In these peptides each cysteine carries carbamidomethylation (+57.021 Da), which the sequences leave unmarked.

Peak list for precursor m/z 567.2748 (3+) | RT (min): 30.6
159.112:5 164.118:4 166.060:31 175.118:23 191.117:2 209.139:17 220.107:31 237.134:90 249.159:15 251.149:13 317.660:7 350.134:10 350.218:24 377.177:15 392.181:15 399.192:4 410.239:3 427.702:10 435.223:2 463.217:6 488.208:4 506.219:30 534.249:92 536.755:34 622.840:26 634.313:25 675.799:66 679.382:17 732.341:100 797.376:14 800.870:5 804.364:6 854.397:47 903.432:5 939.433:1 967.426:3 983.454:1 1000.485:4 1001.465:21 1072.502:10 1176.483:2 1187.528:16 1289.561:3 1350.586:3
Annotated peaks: y1+ = 175.12 | y3+ = 377.18 | y4+ = 506.22 | y5+ = 634.31 | y5++ = 317.66 | y6+ = 797.38 | y6++ = 399.19 | y7+ = 854.40 | y7++ = 427.70 | y8+ = 1001.47 | y9+ = 1072.50 | y9++ = 536.76 | y10+ = 1187.53 | y11+ = 1350.59 | y11++ = 675.80 | y12++ = 732.34 | y13++ = 800.87 | y13+++ = 534.25 | b2+ = 237.13 | b3+ = 350.22 | b8+ = 903.43 | y4-H2O+ = 488.21 | y8-H2O+ = 983.45 | a2+ = 209.14 | int HL = 251.15 | int YDA = 350.13 | int LYD = 392.18 | int LYDA = 463.22
Proposed peptide: VHLYDAFGYKESDR
Conf.: 99%
PTMs: none
Formula: C77H110N20O24
Calculated monoisotopic mass: 1698.8002 Da
Mass error: +1.4 ppm
Share of listed intensity explained: 82%
Bonds covered: 12 of 13
Protein match: Nitrilase/cyanide hydratase and apolipoprotein N-acyltransferase (MSMEG_3347, A0QXL6)
Measured neutral mass: 1698.803 Da
Stretches of unproven order: S12-D13

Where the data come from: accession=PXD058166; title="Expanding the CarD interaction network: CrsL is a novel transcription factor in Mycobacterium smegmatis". Biological source: Mycolicibacterium smegmatis. The sample: material: cells; genotype: ApeB-FLAG; treatment: anhydrotetracycline induction; dose: 10 ng/mL anhydrotetracycline; time: stationary phase (24 h); medium: Middlebrook 7H9 with 0.2% glycerol and 0.05% Tween 80; extract: anti-FLAG immunoprecipitation eluate. Protease: trypsin. The spectra come from Orbitrap Fusion Lumos, and fragmentation was by HCD.